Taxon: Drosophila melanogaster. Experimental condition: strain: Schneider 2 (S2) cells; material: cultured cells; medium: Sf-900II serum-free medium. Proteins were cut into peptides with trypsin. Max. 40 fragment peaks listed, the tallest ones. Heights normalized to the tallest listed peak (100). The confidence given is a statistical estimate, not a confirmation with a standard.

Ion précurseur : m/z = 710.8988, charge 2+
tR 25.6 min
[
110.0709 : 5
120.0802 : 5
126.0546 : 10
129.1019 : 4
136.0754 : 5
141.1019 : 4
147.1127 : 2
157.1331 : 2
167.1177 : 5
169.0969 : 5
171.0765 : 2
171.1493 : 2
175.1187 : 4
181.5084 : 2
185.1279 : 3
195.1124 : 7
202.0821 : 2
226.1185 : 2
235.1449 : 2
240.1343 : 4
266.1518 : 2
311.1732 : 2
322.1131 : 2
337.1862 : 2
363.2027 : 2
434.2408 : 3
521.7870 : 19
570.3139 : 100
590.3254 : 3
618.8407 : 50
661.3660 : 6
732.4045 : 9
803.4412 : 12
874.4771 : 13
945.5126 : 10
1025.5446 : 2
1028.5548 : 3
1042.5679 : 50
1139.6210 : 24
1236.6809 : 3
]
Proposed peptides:
1. IAPPPAAAAANTTVR (99%)
PTMs: none
Explained intensity: 89%
Backbone bonds with an ion: 10 of 14
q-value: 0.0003
Order taken from the database: I1-A2, P5-A6, T12-V14
Fragment matches: 570.31 -> y12(2+); 1042.57 -> y11; 618.84 -> y13(2+); 1139.62 -> y12; 521.79 -> y11(2+); 874.48 -> y9; 803.44 -> y8; 945.51 -> b11; 732.40 -> y7; 195.11 -> int PP; 661.37 -> y6; 167.12 -> b2-18; 169.10 -> int AP; 175.12 -> y1; 141.10 -> int AP-28; 240.13 -> int PAA; 1028.55 -> b12-18; 434.24 -> int PPPAA; 590.33 -> y5; 1236.68 -> y13; 185.13 -> b2; 266.15 -> int APP; 311.17 -> int PAAA; 157.13 -> a2; 363.20 -> int APPP; 1025.54 -> y11-17; 337.19 -> int PPAA